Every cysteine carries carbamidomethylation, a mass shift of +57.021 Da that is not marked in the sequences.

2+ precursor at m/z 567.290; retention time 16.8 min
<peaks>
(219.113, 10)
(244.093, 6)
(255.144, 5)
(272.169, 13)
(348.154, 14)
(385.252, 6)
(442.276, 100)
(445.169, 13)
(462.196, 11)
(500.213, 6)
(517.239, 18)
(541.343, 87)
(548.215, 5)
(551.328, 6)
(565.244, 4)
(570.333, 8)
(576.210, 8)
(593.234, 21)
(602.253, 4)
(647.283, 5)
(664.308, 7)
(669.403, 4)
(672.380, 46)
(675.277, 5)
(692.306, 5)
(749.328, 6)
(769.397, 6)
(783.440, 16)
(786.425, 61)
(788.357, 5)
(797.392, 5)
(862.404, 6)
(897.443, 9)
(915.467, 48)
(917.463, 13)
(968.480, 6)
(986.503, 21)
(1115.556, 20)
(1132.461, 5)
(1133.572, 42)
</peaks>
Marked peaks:
ion	m/z
y2 +PR	272.169
y3 +L	385.252
y4 +G	442.276
y5 +V	541.343
y6 +M	672.380
y7 +N	786.425
y8 +E	915.467
y9 +A	986.503
b2 +FA	219.113
b3 +E	348.154
b4 +N	462.196
b5 +M	593.234
b6 +V	692.306
b7 +G	749.328
b8 +L	862.404
y2-17	255.144
y7-17	769.397
y9-18	968.480
b4-17	445.169
b5-17	576.210
b6-17	675.277
a5	565.244
a6	664.308
prec	1133.572
internal EN	244.093
Top hit: FAENMVGLPR
ID confidence: almost certain, 99%
Monoisotopic mass: 1132.5699 Da; Bonds covered: 8 of 9; Protein: Uncharacterized protein (Amuc_1569, B2ULK3); Residues: 42-51; Protein's organism: Akkermansia muciniphila; Order not shown by the fragments: P9-R10

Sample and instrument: organism=Akkermansia muciniphila ATCC BAA-835. The sample: strain: ATCC BAA-835; treatment: monoculture; medium: BHI base medium; material: cell pellet; time: 24 h. The digest was prepared with trypsin. Instrument: timsTOF Pro.